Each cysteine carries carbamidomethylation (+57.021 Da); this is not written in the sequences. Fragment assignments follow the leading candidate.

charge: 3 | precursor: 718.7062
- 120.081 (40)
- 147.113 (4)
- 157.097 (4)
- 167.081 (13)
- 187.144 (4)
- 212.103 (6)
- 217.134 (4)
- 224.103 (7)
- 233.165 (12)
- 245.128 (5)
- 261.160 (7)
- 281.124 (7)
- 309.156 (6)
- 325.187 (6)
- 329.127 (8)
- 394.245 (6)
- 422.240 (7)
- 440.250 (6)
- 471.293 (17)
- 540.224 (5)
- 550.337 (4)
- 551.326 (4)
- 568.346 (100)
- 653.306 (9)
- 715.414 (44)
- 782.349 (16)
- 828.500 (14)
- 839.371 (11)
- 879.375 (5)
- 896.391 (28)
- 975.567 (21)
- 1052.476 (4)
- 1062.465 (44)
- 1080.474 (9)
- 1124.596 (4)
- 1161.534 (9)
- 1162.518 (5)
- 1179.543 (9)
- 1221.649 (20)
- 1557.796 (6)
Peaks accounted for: 147.113 is y1 +K | 471.293 is y4 +PNI | 568.346 is y5 +P | 715.414 is y6 +F | 828.500 is y7 +I | 975.567 is y8 +F | 329.127 is b3 +CPA | 540.224 is b5 +PN | 653.306 is b6 +L | 782.349 is b7 +E | 839.371 is b8 +G | 896.391 is b9 +G | 1080.474 is b11 +PS | 1179.543 is b12 +V | 879.375 is b9-17 | 1062.465 is b11-18 | 1161.534 is b12-18 | 1162.518 is b12-17 | 1052.476 is a11 | 212.103 is int PN | 217.134 is int FP-28 | 233.165 is int FI-28 | 245.128 is int FP | 261.160 is int FI | 309.156 is int PPN | 325.187 is int PNL | 422.240 is int PPNI | 120.081 is F immonium
Call: CPAPNLEGGPSVFIFPPNIK (very strong)
Elemental formula: C100H152N24O27S
Calculated monoisotopic mass: 2153.0979 Da
Neutral mass: 2153.097 Da
Order not fixed by the main ion series: C1-A3, P4-N5, P10-S11, P17-I19

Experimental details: In terms of species, the sample is from Mus musculus. Experimental condition: material: testis; genotype: Dnali1 knockout; treatment: anti-DNALI1 immunoprecipitation; extract: anti-DNALI1 immunoprecipitate; method: Orbitrap Fusion HCD DDA. The digest was prepared with trypsin. Charge deconvolution was applied to those fragments whose charge was readable.